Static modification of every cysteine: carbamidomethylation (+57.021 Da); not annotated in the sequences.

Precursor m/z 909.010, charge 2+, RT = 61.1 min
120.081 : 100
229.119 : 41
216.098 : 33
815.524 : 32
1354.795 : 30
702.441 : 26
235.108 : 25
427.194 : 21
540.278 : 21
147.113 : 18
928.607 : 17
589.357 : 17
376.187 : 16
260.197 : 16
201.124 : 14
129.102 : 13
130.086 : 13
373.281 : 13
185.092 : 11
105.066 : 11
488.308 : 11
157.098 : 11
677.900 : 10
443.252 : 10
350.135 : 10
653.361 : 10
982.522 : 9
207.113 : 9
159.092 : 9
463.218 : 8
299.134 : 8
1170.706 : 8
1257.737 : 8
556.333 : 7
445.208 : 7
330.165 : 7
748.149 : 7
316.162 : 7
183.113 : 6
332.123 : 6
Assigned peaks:
- y1 +K, 147.113
- y2 +L, 260.197
- y3 +I, 373.281
- y4 +D, 488.308
- y5 +T, 589.357
- y6 +L, 702.441
- y7 +I, 815.524
- y8 +I, 928.607
- y10 +NQ, 1170.706
- y11 +S, 1257.737
- y12 +P, 1354.795
- y12++, 677.900
- b2 +LD, 229.119
- b3 +F, 376.187
- b4 +S, 463.218
- y1-H2O, 129.102
- y1-NH3, 130.086
- b4-H2O, 445.208
- a2, 201.124
- SP-CO internal, 157.098
- SP internal, 185.092
- FS-CO internal, 207.113
- FS internal, 235.108
- PSN internal, 299.134
- LTD internal, 330.165
- DFS-H2O internal, 332.123
- DFS internal, 350.135
- PSNQ internal, 427.194
- ILTD internal, 443.252
- PSNQI internal, 540.278
- PSNQII internal, 653.361
- immonium F, 120.081
Call: LDFSPSNQIILTDILK
Posterior probability: 0.99
PTMs: none
Matched intensity: 86%

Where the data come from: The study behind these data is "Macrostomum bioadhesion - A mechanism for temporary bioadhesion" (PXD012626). The origin of the sample is Macrostomum lignano. Protein cleavage by trypsin. These are HCD spectra acquired on Q Exactive.